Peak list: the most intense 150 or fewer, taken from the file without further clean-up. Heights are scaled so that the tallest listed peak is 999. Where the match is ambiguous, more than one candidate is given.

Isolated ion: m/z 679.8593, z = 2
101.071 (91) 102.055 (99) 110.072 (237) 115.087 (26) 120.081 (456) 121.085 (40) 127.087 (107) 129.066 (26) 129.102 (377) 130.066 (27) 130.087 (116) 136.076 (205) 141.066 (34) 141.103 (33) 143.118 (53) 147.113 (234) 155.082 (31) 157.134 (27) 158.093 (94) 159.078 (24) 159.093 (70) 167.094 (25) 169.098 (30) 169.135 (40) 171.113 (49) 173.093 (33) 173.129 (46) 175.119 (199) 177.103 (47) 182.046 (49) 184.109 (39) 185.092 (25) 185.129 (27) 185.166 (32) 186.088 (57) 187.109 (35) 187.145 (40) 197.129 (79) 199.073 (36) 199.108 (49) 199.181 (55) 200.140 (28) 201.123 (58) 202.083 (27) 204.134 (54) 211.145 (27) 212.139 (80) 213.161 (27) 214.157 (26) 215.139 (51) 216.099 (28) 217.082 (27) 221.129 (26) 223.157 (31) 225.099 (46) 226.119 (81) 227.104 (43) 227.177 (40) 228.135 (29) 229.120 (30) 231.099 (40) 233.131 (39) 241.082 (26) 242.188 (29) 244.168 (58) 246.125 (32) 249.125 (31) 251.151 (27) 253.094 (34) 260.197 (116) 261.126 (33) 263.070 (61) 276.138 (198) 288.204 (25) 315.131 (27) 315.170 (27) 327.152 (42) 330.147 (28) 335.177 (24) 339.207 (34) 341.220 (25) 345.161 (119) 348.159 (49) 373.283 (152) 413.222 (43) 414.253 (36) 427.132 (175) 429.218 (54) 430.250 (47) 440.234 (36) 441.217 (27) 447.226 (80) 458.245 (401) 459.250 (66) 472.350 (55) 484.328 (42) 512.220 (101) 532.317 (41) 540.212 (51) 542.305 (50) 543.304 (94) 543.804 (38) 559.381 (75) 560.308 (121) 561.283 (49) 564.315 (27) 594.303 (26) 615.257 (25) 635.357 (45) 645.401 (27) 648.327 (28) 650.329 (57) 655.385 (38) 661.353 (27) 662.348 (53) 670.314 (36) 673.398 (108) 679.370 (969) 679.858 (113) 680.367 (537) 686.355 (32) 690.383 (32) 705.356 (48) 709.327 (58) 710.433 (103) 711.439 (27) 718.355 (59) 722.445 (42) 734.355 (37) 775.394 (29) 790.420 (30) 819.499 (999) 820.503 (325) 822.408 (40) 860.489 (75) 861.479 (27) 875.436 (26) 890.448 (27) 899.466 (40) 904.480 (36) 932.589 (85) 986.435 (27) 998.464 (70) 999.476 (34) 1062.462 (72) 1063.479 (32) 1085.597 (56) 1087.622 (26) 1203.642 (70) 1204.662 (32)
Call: M[+15.9949]KC[+47.9847]IPYSVLLK
Confidence in the match: 0.90
Modifications: oxidation on M1 and trioxidation on C3 | Chemical formula: C60H103N13O18S2 | Intensity explained: 32% | Cleavages seen: 9 of 10 | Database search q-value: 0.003 | Protein match: COP9 signalosome complex subunit 7b (COPS7B, Q9H9Q2) | Residues: 108-118
Peak annotations: 129.102 is y1-H2O, 130.087 is y1-NH3, 136.076 is immonium Y, 147.113 is y1, 212.139 is b2-CH4SO, 242.188 is y2-H2O, 260.197 is y2, 276.138 is b2, 330.147 is internal PYS-H2O, 348.159 is internal PYS, 373.283 is y3, 427.132 is b3, 447.226 is internal PYSV, 472.350 is y4, 512.220 is a4, 540.212 is b4, 559.381 is y5, 560.308 is internal PYSVL, 679.858 is parent^2, 722.445 is y6, 819.499 is y7, 820.503 is y7 iso1, 932.589 is y8, 986.435 is b8

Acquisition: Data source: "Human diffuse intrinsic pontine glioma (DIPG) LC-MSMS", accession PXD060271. The sample material stems from Homo sapiens. Sample conditions: material: cells; extract: anti-Flag immunoprecipitation. Peptides were generated by digestion with trypsin. Data were collected with HCD fragmentation on Q Exactive HF.